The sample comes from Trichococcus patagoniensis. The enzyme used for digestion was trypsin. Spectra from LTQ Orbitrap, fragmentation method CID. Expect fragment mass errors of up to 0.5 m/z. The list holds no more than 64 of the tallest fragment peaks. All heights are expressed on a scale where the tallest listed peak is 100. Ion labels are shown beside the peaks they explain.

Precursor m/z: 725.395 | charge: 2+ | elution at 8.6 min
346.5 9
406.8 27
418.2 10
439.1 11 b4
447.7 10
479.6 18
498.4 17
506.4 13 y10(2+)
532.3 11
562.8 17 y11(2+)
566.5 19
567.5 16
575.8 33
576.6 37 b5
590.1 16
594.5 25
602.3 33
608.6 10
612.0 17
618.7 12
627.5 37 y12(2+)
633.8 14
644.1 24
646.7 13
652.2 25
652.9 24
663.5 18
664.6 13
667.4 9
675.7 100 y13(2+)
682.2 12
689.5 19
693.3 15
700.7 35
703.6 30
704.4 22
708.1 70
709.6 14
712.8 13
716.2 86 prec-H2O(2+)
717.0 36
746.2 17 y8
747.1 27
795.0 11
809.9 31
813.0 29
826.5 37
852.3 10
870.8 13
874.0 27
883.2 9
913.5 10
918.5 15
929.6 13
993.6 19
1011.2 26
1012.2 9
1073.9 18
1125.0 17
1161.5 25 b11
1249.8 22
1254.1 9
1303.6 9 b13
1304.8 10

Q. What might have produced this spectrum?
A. VPELHKNNTGAAAK
Est. probability: 99%
Lower-ranked matches: n/a

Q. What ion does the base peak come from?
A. m/z 675.7 represents y13(2+), namely the last 13 residues (PELHKNNTGAAAK), charge 2+.